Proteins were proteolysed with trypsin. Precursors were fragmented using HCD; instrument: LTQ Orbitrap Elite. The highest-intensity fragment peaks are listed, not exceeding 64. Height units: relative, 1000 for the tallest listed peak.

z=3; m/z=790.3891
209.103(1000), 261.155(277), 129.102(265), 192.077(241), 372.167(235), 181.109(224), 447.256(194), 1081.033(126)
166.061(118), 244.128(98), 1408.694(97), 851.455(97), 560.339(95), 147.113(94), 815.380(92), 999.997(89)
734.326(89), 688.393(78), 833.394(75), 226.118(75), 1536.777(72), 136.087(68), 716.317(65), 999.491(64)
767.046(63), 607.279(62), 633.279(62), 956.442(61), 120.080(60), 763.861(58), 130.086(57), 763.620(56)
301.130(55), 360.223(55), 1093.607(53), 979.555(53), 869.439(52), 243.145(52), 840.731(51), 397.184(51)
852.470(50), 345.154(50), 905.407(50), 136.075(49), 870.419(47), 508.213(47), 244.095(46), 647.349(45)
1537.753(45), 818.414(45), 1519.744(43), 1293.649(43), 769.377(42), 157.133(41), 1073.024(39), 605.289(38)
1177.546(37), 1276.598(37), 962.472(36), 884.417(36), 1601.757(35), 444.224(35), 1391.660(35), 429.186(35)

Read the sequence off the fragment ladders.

The precursor at m/z 790.3891, charge 3+, has a neutral mass of 2368.145 Da.

y series read C-terminus first; origin at water plus a proton (19.018):
y1 147.113: +128.095 = K
y2 261.155: +114.042 = N
y3 360.223: +99.068 = V
y4 447.256: +87.033 = S
y5 560.339: +113.083 = L/I
y6 688.393: +128.054 = Q
y7 851.455: +163.062 = Y
y8 979.555: +128.100 = K
y9 1093.607: +114.052 = N
y 1408.694: +315.087 = a stretch of undetermined residues
From the end of the y ladder to the whole peptide (MH+): 960.46 = a stretch of undetermined residues

Starting from a proton (1.007), the b series reads from the N-terminus:
b2 209.103: +208.096 = tentatively A + H, order unknown
b3 372.167: +163.064 = Y
b4 429.186: +57.019 = G
b6 633.279: +204.093 = tentatively F + G, order unknown
b7 734.326: +101.047 = T
b8 833.394: +99.068 = V

From b 833.394, y 1408.694 and the neutral mass: 128.07 = Q

Together the steps give {208.096}YG{204.093}TVQ{315.087}NKYQLSVNK, with each open stretch written as its mass. Mass does not tell L from I, so L stands for either.

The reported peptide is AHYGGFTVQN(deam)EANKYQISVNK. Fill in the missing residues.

208.096: AH, 208.096 by calculation
204.093: GF, 204.090 by calculation
315.087: N(deam)EA, 315.107 by calculation
The whole peptide comes to 2368.145 Da, against 2368.145 measured.

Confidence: 0.85
Runners-up: AHYGGFTVQNEAN(deam)KYQISVNK (confidence 0.05)
Fragment ions, assuming the first: 209.103 is b2; 261.155 is y2; 129.102 is y1-H2O; 372.167 is b3; 181.109 is a2; 447.256 is y4; 1081.033 is y19++; 244.128 is y2-NH3; 1408.694 is y12; 851.455 is y7; 560.339 is y5; 147.113 is y1; 815.380 is b8-H2O; 999.997 is y18++ iso1; 734.326 is b7; 688.393 is y6; 833.394 is b8; 1536.777 is y13; 716.317 is b7-H2O; 999.491 is y18++; 633.279 is b6; 120.080 is Imm-F; 130.086 is y1-NH3; 301.130 is internal HY; 360.223 is y3; 1093.607 is y9; 979.555 is y8; 243.145 is y2-H2O; 905.407 is b16++; 136.075 is Imm-Y; 244.095 is internal QN(deam); 647.349 is y11++; 818.414 is y14++; 1519.744 is y13-NH3; 962.472 is y17-NH3++; 1391.660 is y12-NH3; 429.186 is b4